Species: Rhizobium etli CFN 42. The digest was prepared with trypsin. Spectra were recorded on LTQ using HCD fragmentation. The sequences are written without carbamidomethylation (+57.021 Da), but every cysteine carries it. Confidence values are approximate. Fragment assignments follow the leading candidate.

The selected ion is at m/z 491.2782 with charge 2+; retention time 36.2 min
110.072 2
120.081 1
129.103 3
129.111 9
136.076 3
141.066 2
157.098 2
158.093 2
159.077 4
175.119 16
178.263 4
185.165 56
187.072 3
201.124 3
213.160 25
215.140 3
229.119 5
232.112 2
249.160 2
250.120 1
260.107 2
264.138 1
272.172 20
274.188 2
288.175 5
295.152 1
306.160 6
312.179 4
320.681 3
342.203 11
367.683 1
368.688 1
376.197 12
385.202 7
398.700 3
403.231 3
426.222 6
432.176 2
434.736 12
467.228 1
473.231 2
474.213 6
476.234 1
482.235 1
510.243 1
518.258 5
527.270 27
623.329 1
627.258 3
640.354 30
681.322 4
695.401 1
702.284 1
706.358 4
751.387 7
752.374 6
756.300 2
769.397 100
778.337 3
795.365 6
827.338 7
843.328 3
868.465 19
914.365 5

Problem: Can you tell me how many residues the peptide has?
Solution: 8 amino acid residues.

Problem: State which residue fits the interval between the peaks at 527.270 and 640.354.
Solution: The step is 113.084; leucine or isoleucine (L/I) has residue mass 113.084 and matches it.

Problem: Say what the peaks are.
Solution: {"y1": 175.12, "y2": 312.18, "y3": 426.22, "y4": 527.27, "y4^2": 264.14, "y5": 640.35, "y5^2": 320.68, "y6": 769.40, "y6^2": 385.20, "y7": 868.47, "y7^2": 434.74, "b2": 213.16, "b3": 342.20, "y1-NH3": 158.09, "y2-NH3": 295.15, "y4-NH3": 510.24, "y5-NH3": 623.33, "y6-H2O": 751.39, "y6-NH3": 752.37, "y6-H2O^2": 376.20, "a2": 185.17, "int(VE-CO)": 201.12, "int(IT)": 215.14, "int(VE)": 229.12, "imm. H": 110.07}

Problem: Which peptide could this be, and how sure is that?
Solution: IVEITNHR
Assignment confidence: 0.99

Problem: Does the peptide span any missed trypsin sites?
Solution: It has none.

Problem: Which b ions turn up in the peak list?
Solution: b2 and b3.

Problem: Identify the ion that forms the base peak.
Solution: m/z 769.397 is assigned as y6, that is, the last 6 residues (EITNHR), charge 1+.

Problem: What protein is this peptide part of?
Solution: Thioredoxin reductase (RHE_PC00052, Q2K199), residues 195 to 202.